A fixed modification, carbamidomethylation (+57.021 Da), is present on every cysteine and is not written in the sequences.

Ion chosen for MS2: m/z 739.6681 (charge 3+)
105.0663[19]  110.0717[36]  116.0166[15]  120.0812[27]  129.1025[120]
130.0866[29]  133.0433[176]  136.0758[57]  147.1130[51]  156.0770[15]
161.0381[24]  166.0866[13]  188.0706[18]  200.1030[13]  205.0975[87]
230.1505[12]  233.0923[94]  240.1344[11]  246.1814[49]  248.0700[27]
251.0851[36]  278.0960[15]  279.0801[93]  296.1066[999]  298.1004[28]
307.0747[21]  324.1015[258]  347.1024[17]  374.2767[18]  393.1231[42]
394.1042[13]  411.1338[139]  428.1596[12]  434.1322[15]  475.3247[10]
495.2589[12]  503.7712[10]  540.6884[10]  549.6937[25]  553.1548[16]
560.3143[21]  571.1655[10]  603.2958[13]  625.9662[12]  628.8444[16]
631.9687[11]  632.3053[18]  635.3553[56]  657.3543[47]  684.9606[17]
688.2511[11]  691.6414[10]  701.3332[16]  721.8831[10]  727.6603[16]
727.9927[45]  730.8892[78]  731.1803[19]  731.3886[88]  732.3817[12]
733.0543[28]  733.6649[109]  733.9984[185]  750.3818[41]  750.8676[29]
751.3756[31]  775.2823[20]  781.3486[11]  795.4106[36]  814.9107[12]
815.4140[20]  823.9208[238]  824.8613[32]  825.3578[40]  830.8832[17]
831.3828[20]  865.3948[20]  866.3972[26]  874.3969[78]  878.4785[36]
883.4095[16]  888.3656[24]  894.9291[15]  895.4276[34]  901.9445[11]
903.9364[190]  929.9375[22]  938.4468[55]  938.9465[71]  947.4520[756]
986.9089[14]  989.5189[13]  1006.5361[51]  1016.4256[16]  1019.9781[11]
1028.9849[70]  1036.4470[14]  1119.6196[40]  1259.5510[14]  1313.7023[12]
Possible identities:
  CYSCGEFGHIQKDCTKVK (prob. 99%)
Modified residues: only the fixed ones
Elemental formula: C93H145N27O30S3
Theoretical neutral mass: 2215.9813 Da
Mass error: +0.5 ppm
Bonds covered: 17 of 17
Protein match: CCHC-type zinc finger nucleic acid binding protein (CNBP, P62633)
Location: 119-136
Protein's organism: Homo sapiens
Precursor neutral mass: 2215.982 Da
Residues the ladder does not order: none
Peaks accounted for: 147.1130 -> y1 +K; 246.1814 -> y2 +V; 374.2767 -> y3 +K; 475.3247 -> y4 +T; 635.3553 -> y5 +C; 750.3818 -> y6 +D; 878.4785 -> y7 +K; 1006.5361 -> y8 +Q; 503.7712 -> y8²⁺; 1119.6196 -> y9 +I; 560.3143 -> y9²⁺; 628.8444 -> y10²⁺ +H; 1313.7023 -> y11 +G; 657.3543 -> y11²⁺; 730.8892 -> y12²⁺ +F; 795.4106 -> y13²⁺ +E; 823.9208 -> y14²⁺ +G; 903.9364 -> y15²⁺ +C; 947.4520 -> y16²⁺ +S; 631.9687 -> y16³⁺; 1028.9849 -> y17²⁺ +Y; 324.1015 -> b2 +CY; 411.1338 -> b3 +S; 571.1655 -> b4 +C; 549.6937 -> b9²⁺; 129.1025 -> y1-H2O; 130.0866 -> y1-NH3; 989.5189 -> y8-NH3; 495.2589 -> y8-NH3²⁺; 721.8831 -> y12-H2O²⁺; 814.9107 -> y14-H2O²⁺; 815.4140 -> y14-NH3²⁺; 894.9291 -> y15-H2O²⁺; 895.4276 -> y15-NH3²⁺; 938.4468 -> y16-H2O²⁺; 938.9465 -> y16-NH3²⁺; 1019.9781 -> y17-H2O²⁺; 393.1231 -> b3-H2O; 553.1548 -> b4-H2O; 540.6884 -> b9-H2O²⁺; 133.0433 -> a1; 296.1066 -> a2; 733.6649 -> prec-H2O³⁺; 733.9984 -> prec-NH3³⁺; 205.0975 -> internal FG; 230.1505 -> internal TK; 248.0700 -> internal SC; 347.1024 -> internal CGE; 434.1322 -> internal SCGE; 110.0717 -> imm H; 120.0812 -> imm F; 136.0758 -> imm Y; 632.3053 -> y16³⁺ 13C; 731.3886 -> y12²⁺ 13C

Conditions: Source species: Homo sapiens. Sample details: strain: K562; material: cytoplasmic fraction; extract: total protein; method: nanoLC-MS/MS Q Exactive Plus, data-dependent; fraction: unfractionated. For digestion, trypsin was used. Fragmented using HCD.